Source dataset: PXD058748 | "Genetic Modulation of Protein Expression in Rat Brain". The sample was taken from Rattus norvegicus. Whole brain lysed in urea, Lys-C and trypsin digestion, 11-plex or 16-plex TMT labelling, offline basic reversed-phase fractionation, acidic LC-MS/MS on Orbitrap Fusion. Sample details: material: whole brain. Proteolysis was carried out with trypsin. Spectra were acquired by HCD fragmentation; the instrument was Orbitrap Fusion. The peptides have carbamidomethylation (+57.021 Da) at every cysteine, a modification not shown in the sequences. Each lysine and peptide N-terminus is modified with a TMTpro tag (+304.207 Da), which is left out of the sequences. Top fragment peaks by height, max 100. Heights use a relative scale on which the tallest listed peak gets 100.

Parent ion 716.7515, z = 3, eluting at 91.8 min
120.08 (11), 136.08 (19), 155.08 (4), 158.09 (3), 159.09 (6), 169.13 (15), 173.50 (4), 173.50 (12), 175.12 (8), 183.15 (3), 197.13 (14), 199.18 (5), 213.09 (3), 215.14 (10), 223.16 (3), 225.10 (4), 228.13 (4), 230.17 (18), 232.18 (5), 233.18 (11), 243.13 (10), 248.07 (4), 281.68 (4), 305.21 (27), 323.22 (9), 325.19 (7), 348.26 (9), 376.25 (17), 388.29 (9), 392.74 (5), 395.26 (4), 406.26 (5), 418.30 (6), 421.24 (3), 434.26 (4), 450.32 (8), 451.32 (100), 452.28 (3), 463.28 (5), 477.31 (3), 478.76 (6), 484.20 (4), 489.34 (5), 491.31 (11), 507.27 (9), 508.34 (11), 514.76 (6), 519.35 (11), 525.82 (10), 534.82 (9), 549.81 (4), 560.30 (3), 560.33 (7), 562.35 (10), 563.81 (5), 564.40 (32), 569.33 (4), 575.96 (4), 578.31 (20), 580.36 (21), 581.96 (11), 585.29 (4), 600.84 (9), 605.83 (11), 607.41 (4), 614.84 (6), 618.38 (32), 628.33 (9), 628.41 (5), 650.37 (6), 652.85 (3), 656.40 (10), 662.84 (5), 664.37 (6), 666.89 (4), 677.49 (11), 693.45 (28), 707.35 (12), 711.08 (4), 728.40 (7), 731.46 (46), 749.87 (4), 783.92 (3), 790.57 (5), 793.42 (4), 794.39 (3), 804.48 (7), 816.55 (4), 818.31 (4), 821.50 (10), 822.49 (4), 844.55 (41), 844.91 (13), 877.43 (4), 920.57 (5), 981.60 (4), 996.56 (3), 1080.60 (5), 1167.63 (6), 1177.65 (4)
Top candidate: ALELLHSCVQELK (99%)
Mods: only the fixed ones
Chemical formula: C83[13C]14H164N20[15N]4O27S
Calculated mass: 2147.2270 Da
Mass error: +2.7 ppm
Matched intensity: 50%
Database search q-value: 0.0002
Ions assigned: 451.32 is y_1, 731.46 is b_4, 844.55 is b_5, 564.40 is y_2, 618.38 is b_3, 693.45 is y_3, 305.21 is cleaved tag, 376.25 is b_1, 491.31 is b_6^2, 605.83 is b_8-18^2, 525.82 is b_7-18^2, 215.14 is internal LE-28, 821.50 is y_4, 243.13 is internal LE, 534.82 is b_7^2, 348.26 is a_1, 728.40 is b_10^2, 804.48 is y_4-17, 614.84 is b_8^2, 1167.63 is y_7, 664.37 is b_9^2, 920.57 is y_5, 489.34 is b_2, 1080.60 is y_6, 225.10 is internal HS, 248.07 is internal SC, 981.60 is b_6, 816.55 is a_5, 484.20 is internal HSCV, 228.13 is internal VQ, 652.85 is y_8^2, 783.92 is b_11-18^2